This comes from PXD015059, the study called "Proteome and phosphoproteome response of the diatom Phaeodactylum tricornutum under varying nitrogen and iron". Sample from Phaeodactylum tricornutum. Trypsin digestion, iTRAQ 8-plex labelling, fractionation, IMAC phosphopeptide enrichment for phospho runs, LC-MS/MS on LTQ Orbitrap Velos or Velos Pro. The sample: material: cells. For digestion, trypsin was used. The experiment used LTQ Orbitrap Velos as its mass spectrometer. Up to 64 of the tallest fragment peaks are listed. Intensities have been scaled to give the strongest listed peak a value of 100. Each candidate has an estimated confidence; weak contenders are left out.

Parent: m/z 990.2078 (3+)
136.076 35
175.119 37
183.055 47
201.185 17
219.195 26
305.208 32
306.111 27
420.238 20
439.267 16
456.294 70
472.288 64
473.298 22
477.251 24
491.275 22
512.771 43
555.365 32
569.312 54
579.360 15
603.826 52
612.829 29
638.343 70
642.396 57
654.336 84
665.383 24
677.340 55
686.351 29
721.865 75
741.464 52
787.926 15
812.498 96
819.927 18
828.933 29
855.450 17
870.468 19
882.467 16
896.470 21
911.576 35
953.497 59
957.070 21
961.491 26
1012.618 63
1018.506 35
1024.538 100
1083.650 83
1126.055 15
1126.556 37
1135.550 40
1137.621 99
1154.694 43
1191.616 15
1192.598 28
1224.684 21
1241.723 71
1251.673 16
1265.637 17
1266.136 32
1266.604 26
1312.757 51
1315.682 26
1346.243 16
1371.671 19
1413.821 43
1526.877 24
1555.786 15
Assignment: [+304.2054]-DAFPFAAISM[+15.9949]ALTASAATVAVSVPAIR
Conf.: 99%
PTMs: an iTRAQ 8-plex tag on the N-terminus and oxidation on M10 | Calculated monoisotopic mass: 2967.6046 Da | Explained intensity: 51% | Backbone bonds with an ion: 22 of 26 | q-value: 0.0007 | Source protein: LrgB-like protein (PTTT1_LOCUS11163, A0A8J9X4F7) | Protein's organism: Phaeodactylum tricornutum | Order not fixed by the main ion series: P4-F5, S9-M10, P24-I26
Peak identities:
mz,ion
175.12,y1
306.11,int. SM[+15.9949]A
420.24,b1
439.27,y4-NH3
456.29,y4
491.28,b2
555.37,y5
638.34,b3
642.40,y6
741.46,y7
812.50,y8
882.47,b5
911.58,y9
953.50,b6
1012.62,y10
1024.54,b7
1083.65,y11
1137.62,b8
1154.69,y12
1224.68,y13-NH3
1241.72,y13
1312.76,y14
1371.67,b10
1413.82,y15
1526.88,y16
1555.79,b12